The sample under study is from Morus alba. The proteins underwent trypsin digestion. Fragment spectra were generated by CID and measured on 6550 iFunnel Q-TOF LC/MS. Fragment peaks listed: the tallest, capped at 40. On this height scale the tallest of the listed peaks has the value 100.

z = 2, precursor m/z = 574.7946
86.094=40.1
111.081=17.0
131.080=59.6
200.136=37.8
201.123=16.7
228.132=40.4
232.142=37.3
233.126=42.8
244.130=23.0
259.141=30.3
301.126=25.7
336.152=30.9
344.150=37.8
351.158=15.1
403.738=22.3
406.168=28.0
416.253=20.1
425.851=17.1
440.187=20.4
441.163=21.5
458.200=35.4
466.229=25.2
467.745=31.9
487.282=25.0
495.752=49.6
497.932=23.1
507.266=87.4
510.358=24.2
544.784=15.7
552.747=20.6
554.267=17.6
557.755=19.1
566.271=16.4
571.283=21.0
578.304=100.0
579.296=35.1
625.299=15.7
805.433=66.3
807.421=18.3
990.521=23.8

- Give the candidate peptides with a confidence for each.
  {"SAGQNIAFQGR": "99%"}

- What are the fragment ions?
  86.09 imm L/I; 131.08 a2; 232.14 y2; 344.15 b4; 440.19 b5-H2O; 458.20 b5; 495.75 y9^2+; 507.27 y4; 566.27 prec-NH3^2+; 571.28 b6; 578.30 y5; 625.30 b7-NH3; 805.43 y7; 990.52 y9

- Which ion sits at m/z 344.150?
  The peak at m/z 344.150 belongs to b4, i.e. the first 4 residues (SAGQ), charge 1+.

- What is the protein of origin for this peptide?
  aspartate-semialdehyde dehydrogenase (L484_005522, W9R0S2, Morus notabilis), residues 77 to 87.

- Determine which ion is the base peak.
  The signal at m/z 578.304 is annotated y5: the last 5 residues (AFQGR), charge 1+.